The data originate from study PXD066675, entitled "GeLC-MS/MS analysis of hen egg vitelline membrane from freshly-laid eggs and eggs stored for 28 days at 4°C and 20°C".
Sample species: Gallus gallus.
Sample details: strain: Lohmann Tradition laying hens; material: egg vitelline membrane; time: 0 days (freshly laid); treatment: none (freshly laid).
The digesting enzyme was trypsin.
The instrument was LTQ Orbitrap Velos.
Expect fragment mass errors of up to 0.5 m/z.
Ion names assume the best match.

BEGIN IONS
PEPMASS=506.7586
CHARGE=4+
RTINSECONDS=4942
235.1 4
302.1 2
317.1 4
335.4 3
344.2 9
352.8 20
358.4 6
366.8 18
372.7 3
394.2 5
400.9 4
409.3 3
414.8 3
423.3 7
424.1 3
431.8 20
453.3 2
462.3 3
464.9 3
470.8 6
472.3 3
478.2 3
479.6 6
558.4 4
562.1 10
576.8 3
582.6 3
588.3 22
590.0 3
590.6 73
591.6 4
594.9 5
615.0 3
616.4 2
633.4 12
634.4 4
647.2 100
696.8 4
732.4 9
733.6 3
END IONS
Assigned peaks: {"y9++": 562.1, "y10++": 590.6, "y11++": 647.2, "y15+++": 588.3, "b5": 633.4, "b6++": 366.8, "y11+++ or y7++": 431.8, "b6 or b13++": 732.4, "b5 isotope": 634.4}
Proposed peptide: DFKNQVLGM[Oxidation]LETAEKER, very strong, 99%
Molecular formula: C86H142N24O30S
Monoisotopic mass: 2023.0044 Da
Mass error: +0.4 ppm
Intensity explained: 66%
Cleavages seen: 5 of 16
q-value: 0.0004
From protein: Olfactomedin-like protein 3 (OLFML3, Q25C36)
Location: 55-71
Species: Gallus gallus
Stretches of unproven order: D1-F2, K3-Q5, M9-R17